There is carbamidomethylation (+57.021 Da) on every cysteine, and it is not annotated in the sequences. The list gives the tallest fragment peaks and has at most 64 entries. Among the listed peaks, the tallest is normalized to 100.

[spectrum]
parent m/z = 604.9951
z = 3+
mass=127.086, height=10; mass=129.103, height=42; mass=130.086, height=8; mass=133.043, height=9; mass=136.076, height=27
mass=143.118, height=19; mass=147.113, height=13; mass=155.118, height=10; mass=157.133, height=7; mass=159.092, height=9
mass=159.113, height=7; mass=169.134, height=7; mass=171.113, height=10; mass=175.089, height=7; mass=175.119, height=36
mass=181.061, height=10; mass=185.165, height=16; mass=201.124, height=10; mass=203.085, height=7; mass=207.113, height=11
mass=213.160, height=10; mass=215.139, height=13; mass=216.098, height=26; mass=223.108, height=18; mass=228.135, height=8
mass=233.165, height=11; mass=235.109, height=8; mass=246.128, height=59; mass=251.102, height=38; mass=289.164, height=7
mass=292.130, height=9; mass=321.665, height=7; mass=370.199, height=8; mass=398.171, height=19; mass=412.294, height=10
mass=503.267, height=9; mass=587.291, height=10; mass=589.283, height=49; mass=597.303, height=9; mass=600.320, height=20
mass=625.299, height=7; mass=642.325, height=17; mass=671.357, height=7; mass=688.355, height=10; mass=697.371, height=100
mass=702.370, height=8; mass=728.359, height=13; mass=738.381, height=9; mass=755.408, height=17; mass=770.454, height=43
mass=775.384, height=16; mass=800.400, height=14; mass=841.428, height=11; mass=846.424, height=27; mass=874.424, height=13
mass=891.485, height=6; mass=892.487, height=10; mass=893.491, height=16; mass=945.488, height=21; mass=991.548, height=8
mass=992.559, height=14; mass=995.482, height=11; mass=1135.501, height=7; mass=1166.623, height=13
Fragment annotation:
- y1-H2O, 129.103
- y1-NH3, 130.086
- y1, 147.113
- b2, 215.139
- y5, 589.283
- b6-NH3, 625.299
- b6, 642.325
- y6, 688.355
- b7-NH3, 738.381
- b7, 755.408
- y7, 775.384
- y8, 846.424
- y9, 945.488
Potential peptides:
1) ITANQNLIVASVPESEK, 0.99
Mods: none; Elemental formula: C78H133N21O28; Calculated mass: 1811.9629 Da; Share of listed intensity explained: 24%; Bond coverage: 9 of 16; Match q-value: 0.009; Protein match: Sulfite reductase [NADPH] hemoprotein beta-component (cysI, A0A7H8UEH2); Residues: 392-408; Protein's organism: Enterobacter cloacae; Neutral mass: 1811.963 Da

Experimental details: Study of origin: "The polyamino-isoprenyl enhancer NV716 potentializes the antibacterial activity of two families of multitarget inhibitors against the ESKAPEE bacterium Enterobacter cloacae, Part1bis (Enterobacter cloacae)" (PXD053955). Source organism: Enterobacter cloacae. Recorded for this sample: strain: ATCC 23355; material: cell lysate; extract: streptavidin enrichment of click-labelled proteins. Protease for the digest: trypsin. Note that the instrument was Q Exactive Plus. Fragment peaks have been charge-reduced to 1+ wherever their charge could be determined.